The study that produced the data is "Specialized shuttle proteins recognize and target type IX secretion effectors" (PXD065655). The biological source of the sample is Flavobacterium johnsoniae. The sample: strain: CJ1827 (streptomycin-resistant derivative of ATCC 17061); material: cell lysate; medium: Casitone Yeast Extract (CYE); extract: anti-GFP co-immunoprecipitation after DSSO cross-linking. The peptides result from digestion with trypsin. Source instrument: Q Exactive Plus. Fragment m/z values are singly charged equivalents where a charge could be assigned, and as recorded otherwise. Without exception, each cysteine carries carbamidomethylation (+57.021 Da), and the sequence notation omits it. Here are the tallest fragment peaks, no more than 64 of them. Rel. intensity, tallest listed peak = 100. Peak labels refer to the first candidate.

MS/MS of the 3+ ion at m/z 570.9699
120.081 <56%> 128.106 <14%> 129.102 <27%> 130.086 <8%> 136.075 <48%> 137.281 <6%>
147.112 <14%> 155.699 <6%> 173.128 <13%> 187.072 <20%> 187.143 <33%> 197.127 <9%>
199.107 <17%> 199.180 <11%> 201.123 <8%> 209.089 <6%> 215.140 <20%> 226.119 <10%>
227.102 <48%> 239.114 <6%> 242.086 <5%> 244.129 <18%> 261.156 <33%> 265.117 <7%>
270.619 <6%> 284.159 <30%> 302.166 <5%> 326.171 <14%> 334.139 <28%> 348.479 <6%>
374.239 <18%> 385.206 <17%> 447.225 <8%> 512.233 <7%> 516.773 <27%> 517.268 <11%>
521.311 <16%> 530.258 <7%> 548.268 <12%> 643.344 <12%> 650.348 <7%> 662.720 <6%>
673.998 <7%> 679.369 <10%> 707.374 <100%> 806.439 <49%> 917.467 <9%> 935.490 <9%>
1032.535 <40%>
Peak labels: {"immonium F": 120.081, "y1-H2O": 129.102, "y1-NH3": 130.086, "immonium Y": 136.075, "y1": 147.112, "internal SL-CO": 173.128, "internal GE": 187.072, "a2": 187.143, "b2-H2O": 197.127, "internal PE-CO": 199.107, "internal SL": 201.123, "b2": 215.140, "internal PE": 227.102, "y2-NH3": 244.129, "y2": 261.156, "internal TY": 265.117, "b3-H2O": 284.159, "b3": 302.166, "internal PEV": 326.171, "internal GEF": 334.139, "y3": 374.239, "internal GEFL": 447.225, "internal PEVGE": 512.233, "y9++": 516.773, "y4": 521.311, "y5": 650.348, "b6": 679.369, "y6": 707.374, "y7": 806.439, "y8-H2O": 917.467, "y8": 935.490, "y9": 1032.535}
Leading candidate: ITSLTYPEVGEFLNK - 99%
PTMs: none | Molecular formula: C79H123N17O25 | Monoisotopic mass: 1709.8876 Da | Precursor mass error: +0.2 ppm | From protein: Predicted metalloprotease, contains C-terminal PDZ domain (SAMN05444388_105107, A0A1M5NS18) | Organism: Flavobacterium johnsoniae